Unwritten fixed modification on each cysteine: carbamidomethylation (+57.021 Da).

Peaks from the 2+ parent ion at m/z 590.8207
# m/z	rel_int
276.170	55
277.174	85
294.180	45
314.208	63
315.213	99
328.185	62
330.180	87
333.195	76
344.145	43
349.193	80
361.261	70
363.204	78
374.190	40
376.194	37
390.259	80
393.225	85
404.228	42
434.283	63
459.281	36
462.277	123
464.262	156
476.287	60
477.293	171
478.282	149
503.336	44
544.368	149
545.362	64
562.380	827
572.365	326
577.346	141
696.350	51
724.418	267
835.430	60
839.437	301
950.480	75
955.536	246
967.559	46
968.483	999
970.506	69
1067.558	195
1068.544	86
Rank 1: IVEDFLAFAR
Match confidence: 0.99
Molecular formula: C56H85N13O15 | Calculated monoisotopic mass: 1179.6288 Da | Backbone bonds with an ion: 7 of 9 | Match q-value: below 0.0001 | Neutral mass: 1179.627 Da | Residues the ladder does not order: F8-R10
Explained peaks:
393.225 → y3+
464.262 → y4+
577.346 → y5+
724.418 → y6+
839.437 → y7+
968.483 → y8+
1067.558 → y9+
376.194 → y3-NH3+
950.480 → y8-H2O+
314.208 → a3+
344.145 → VED internal

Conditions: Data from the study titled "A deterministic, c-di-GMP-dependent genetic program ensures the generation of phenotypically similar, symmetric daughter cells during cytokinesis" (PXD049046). The sample originates from Myxococcus xanthus. Recorded for this sample: material: cells; treatment: biotin 100 µM and cephalexin 35 µg/ml; time: 4 h; medium: 1% CTT liquid medium; extract: streptavidin enrichment of biotinylated proteins, on-bead tryptic digest. Protein digestion was performed with trypsin. Instrument and fragmentation method: Orbitrap Exploris 480, HCD.